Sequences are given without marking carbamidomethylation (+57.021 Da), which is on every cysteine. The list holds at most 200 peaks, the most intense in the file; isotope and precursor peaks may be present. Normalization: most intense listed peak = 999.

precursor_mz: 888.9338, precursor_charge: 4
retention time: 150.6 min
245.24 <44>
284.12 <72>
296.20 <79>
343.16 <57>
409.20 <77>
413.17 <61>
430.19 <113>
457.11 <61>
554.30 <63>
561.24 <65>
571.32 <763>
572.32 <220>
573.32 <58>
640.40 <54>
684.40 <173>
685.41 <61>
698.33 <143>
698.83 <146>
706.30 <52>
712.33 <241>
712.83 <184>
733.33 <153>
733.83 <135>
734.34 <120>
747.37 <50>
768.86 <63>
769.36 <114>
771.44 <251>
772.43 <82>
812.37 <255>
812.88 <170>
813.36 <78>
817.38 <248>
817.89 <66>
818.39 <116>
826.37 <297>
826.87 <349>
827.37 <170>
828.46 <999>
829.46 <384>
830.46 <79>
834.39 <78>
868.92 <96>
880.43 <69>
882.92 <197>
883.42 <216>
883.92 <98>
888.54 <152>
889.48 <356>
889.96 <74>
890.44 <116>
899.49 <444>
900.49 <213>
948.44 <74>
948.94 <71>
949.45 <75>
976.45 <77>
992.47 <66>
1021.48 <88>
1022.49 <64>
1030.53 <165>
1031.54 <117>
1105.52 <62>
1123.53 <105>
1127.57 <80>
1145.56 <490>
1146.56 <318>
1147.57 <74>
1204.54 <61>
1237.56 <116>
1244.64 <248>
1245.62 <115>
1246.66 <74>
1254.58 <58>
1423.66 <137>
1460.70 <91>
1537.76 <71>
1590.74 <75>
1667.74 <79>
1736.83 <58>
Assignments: y5+ (571.32) | y6+ +I (684.40) | y7+ +S (771.44) | y8+ +G (828.46) | y9+ +A (899.49) | y10+ +M (1030.53) | y11+ +D (1145.56) | y12+ +V (1244.64) | b3+ +VVP (296.20) | y5-NH3+ (554.30) | int. PAD (284.12) | int. QVD (343.16) | int. SQVD (430.19) | y5+ 13C (572.32) | y5+ 13C2 (573.32) | y6+ 13C (685.41) | y8+ 13C (829.46) | y8+ 13C2 (830.46) | y9+ 13C (900.49) | y10+ 13C (1031.54)
Interpretation: VVPMPADANVHGDVFGGWIMSQVDMAGSIPAVER [good, 90%]
Theoretical neutral mass: 3551.7000 Da
Error: +1.7 ppm
Share of listed intensity explained: 41%
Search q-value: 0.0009
From protein: Thioesterase Protein (yciA, Q1LRF0)
Protein's organism: Cupriavidus metallidurans

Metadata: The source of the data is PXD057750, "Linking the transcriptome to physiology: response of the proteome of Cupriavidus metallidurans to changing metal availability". Species sampled: Cupriavidus metallidurans CH34. Recorded for this sample: medium: Tris-buffered mineral salt medium with sodium gluconate. Protease: trypsin. Instrument: Orbitrap Exploris 480, HCD.